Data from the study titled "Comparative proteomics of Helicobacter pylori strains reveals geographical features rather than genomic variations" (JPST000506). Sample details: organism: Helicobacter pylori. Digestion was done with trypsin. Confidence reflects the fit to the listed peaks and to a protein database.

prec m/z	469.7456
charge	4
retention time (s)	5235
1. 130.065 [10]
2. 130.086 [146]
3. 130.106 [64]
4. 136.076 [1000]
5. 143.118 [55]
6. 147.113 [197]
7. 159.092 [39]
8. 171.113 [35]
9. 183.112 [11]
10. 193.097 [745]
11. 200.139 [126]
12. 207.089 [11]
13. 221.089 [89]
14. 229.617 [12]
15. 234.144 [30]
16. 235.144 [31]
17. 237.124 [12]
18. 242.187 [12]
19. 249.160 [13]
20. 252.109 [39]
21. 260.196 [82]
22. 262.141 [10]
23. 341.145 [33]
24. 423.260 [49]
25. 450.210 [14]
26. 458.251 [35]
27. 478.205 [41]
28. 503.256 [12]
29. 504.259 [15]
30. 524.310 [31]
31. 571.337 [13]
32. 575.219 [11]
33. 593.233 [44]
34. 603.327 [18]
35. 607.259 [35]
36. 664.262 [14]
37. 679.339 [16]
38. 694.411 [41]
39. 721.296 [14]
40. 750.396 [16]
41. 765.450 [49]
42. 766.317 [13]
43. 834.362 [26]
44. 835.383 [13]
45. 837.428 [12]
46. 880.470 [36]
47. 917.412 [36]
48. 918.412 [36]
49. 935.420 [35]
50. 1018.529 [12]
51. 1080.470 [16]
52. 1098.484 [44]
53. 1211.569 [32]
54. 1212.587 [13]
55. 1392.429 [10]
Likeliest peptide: GYVAKPGGEHDAGLTYIK
Probability correct: 99%
PTMs: none; Elemental formula: C85H130N22O26; Monoisotopic mass: 1874.9527 Da; Intensity explained: 78%; Protein match: Formamidase (amiF, O25836); Stretches of unproven order: G1-Y2, V3-K5, P6-H10, G13-L14
Fragment ions:
147.11,y1
260.20,y2
423.26,y3
524.31,y4
694.41,y6
765.45,y7
880.47,y8
679.34,y13++
221.09,b2
130.09,y1-NH3
242.19,y2-H2O
193.10,a2
143.12,int(VA-CO)
171.11,int(VA)
200.14,int(AK)
341.15,int(PGGE)
478.21,int(PGGEH)
593.23,int(PGGEHD)
136.08,imm(Y)